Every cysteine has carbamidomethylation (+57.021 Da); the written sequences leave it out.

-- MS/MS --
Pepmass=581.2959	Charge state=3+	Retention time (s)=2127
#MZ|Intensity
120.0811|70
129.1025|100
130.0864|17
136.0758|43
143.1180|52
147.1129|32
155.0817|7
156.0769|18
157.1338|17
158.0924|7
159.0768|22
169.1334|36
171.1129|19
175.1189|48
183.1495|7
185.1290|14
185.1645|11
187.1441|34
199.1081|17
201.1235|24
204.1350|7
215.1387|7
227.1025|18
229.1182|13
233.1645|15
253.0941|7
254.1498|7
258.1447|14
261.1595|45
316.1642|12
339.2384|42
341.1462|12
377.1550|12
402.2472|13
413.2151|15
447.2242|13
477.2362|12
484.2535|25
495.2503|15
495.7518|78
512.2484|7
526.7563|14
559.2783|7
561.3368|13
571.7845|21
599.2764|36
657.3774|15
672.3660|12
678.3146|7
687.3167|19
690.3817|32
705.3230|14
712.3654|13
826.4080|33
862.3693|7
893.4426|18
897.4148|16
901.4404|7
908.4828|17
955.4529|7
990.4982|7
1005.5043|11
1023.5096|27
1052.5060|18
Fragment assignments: y1 = 147.1129 | y3 = 413.2151 | y4 = 484.2535 | y5 = 599.2764 | y6 = 712.3654 | y7 = 826.4080 | y8 = 955.4529 | y9 = 1052.5060 | y9^2+ = 526.7563 | b5 = 561.3368 | b6 = 690.3817 | y1-H2O = 129.1025 | y1-NH3 = 130.0864 | y2-H2O = 258.1447 | b6-H2O = 672.3660 | int. PEN = 341.1462 | immonium F = 120.0811
Peptide: KVFSVEPENLDAHEK (confident)
Modified residues: none; Monoisotopic mass: 1740.8683 Da; Mass error: -1.4 ppm; Intensity explained: 34%; Protein: TPR domain protein (MXAN_5766, Q1D0C0); Protein's organism: Myxococcus xanthus

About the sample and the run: The material is from Myxococcus xanthus DK 1622. Recorded for this sample: strain: DK1622 derivative. The peptides result from digestion with trypsin. For these measurements the instrument was Q Exactive.